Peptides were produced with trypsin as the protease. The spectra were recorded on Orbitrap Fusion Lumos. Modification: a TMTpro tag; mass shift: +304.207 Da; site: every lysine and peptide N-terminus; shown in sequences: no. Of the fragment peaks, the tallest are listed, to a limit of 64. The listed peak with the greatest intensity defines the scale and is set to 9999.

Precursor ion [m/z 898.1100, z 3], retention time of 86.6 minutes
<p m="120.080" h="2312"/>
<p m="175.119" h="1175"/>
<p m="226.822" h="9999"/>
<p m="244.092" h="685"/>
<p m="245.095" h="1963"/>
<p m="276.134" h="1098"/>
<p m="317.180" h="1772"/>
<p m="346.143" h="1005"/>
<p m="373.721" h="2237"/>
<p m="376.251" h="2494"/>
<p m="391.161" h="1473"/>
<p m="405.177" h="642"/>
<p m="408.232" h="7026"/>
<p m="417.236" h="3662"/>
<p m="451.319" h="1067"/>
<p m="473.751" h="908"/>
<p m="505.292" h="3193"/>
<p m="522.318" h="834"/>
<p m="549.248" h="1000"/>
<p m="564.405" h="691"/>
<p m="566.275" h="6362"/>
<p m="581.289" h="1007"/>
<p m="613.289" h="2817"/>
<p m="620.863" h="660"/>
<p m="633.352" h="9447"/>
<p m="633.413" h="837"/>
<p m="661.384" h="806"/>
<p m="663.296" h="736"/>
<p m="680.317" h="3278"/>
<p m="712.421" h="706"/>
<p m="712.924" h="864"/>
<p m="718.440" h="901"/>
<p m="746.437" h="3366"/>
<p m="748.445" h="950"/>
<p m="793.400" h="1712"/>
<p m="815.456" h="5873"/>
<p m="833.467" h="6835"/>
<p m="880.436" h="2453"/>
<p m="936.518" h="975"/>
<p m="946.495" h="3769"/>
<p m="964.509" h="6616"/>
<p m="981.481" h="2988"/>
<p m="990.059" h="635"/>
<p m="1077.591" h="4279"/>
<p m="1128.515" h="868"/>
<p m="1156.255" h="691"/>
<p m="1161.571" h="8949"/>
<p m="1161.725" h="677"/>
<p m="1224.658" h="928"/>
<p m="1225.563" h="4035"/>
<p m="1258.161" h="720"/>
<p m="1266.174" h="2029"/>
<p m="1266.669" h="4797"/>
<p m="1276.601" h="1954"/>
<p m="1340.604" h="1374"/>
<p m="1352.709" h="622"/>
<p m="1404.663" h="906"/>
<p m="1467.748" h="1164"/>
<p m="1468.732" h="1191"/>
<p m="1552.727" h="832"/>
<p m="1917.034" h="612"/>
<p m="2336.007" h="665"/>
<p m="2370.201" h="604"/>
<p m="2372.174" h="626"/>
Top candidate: AEQISMIFQDPM[+15.9949]TSLNPYMR
Conf.: near certain
Formula: C111[13C]7H187N27[15N]2O36S3
Calculated mass: 2691.3031 Da
Error: +1.9 ppm
Backbone bonds with an ion: 17 of 19
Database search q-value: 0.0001
Annotation: 633.352 b3+, 1161.571 y10-CH4SO+, 833.467 b5+, 964.509 b6+, 566.275 y4+, 815.456 b5-H2O+, 1077.591 b7+, 1225.563 y10+, 946.495 b6-H2O+, 746.437 b4+, 680.317 y5+, 505.292 b2+, 981.481 y8+, 613.289 y10++, 376.251 b1+, 880.436 y7+, 120.080 imm F, 245.095 PM[+15.9949] internal, 1276.601 y11-CH4SO+, 793.400 y6+, 391.161 FQD internal, 1340.604 y11+, 175.119 y1+, 1467.748 b10+, 276.134 FQ internal, 581.289 y10-CH4SO++, 346.143 PM[+15.9949]T internal, 549.248 y4-NH3+, 936.518 a6+, 1224.658 b8+, 1404.663 y12-CH4SO+, 718.440 a4+, 1128.515 y9+, 663.296 y5-NH3+, 244.092 QD internal, 1352.709 b9+